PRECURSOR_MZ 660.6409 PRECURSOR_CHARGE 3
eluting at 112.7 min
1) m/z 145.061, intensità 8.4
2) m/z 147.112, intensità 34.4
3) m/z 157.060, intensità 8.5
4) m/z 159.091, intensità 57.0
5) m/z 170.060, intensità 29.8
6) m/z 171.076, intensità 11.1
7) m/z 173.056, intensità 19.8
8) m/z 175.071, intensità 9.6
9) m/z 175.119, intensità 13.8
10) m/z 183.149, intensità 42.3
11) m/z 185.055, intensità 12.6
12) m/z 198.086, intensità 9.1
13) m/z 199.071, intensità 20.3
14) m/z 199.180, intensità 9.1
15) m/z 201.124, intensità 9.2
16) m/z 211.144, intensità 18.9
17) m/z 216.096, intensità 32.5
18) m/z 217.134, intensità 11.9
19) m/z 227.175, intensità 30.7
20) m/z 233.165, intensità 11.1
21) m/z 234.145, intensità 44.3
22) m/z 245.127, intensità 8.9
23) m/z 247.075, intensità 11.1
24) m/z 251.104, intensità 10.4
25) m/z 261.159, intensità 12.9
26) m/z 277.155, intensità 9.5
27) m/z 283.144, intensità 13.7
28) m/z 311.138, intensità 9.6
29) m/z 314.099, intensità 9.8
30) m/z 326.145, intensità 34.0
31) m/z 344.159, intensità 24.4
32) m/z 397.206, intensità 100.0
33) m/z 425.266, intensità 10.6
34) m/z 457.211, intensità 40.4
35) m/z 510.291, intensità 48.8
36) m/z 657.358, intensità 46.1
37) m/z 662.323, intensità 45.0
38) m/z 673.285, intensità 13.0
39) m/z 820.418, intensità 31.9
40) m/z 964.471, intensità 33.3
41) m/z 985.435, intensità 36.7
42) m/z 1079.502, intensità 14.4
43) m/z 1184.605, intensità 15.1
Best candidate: NTQPIMDTDGSYFIYSK (confidence 0.99)
Monoisotopic mass: 1978.8982 Da
Precursor error: +1.3 ppm
Matched intensity: 68%
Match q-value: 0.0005
Order taken from the database: N1-T2, P4-T8, G10-S11
Annotated peaks: 145.06 is int. GS, 147.11 is y1, 173.06 is int. DG, 183.15 is int. PI-CO, 198.09 is b2-H2O, 199.07 is b2-NH3, 211.14 is int. PI, 216.10 is b2, 233.17 is int. FI-CO, 234.15 is y2, 247.08 is int. MD, 251.10 is int. SY, 261.16 is int. FI, 277.16 is int. IY, 283.14 is int. YF-CO, 311.14 is int. YF, 326.15 is b3-H2O, 344.16 is b3, 397.21 is y3, 457.21 is int. PIMD, 510.29 is y4, 657.36 is y5, 673.29 is int. PIMDTD, 820.42 is y6, 964.47 is y8, 1079.50 is y9

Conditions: Protease used: trypsin. Tandem mass spectra were obtained on Q Exactive Plus.